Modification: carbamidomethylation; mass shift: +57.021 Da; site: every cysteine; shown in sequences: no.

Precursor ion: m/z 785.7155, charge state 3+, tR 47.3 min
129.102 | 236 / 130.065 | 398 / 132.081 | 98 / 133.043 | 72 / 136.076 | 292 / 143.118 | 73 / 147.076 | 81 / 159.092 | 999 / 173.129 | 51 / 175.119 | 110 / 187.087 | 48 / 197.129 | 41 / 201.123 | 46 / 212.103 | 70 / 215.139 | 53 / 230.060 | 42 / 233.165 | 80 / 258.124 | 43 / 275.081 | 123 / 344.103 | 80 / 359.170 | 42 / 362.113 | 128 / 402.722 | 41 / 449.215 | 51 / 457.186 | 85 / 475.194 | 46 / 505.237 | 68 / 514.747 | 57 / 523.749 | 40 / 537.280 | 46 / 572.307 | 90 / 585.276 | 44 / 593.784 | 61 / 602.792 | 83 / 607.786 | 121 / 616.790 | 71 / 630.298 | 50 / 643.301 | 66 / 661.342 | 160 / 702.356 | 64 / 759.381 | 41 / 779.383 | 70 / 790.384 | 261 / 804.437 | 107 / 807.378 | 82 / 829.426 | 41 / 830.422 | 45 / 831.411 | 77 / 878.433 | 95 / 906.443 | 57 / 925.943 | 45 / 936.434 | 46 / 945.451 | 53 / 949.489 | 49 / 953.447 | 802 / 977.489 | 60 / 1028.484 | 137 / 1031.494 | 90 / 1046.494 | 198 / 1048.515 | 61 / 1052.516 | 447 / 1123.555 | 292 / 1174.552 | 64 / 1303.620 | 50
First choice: CNSIKVEGGTWAVYERPNFAG
Confidence: confident, 99%
Chemical formula: C104H155N29O32S | Theoretical neutral mass: 2354.1114 Da | Mass error: +5.6 ppm | Backbone bonds with an ion: 15 of 20 | Protein match: Gamma-crystallin S (CRYGS, P22914) | Observed mass: 2354.125 Da | Cleavage: one end was not made by the enzyme | Residues whose order the peaks leave open: C1-N2, K5-V6, P17-N18, A20-G21
Peaks accounted for: 133.043 [a1] | 136.076 [imm. Y] | 147.076 [y2] | 159.092 [imm. W] | 173.129 [internal SI-CO] | 201.123 [internal SI] | 212.103 [internal PN] | 258.124 [internal WA] | 275.081 [b2] | 344.103 [b3-H2O] | 359.170 [internal TWA] | 362.113 [b3] | 449.215 [internal YER] | 457.186 [b4-H2O] | 475.194 [b4] | 505.237 [y5] | 514.747 [b10-H2O++] | 523.749 [b10++] | 585.276 [b5-H2O] | 607.786 [b11-H2O++] | 616.790 [b11++] | 643.301 [b12-H2O++] | 661.342 [y6] | 702.356 [b6] | 790.384 [y7] | 831.411 [b7] | 925.943 [b16++] | 945.451 [b9] | 953.447 [y8] | 1028.484 [b10-H2O] | 1031.494 [b18++] | 1046.494 [b10] | 1052.516 [y9] | 1123.555 [y10] | 1303.620 [b12]

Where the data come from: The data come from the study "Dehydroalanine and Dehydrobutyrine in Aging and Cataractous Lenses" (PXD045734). The analysed material came from Homo sapiens. Conditions of this sample: material: lens fiber cells; extract: urea-insoluble fraction; lens region: outer nucleus. Proteolysis was carried out with trypsin. Mass spectrometer: Q Exactive. Fragmentation method: HCD.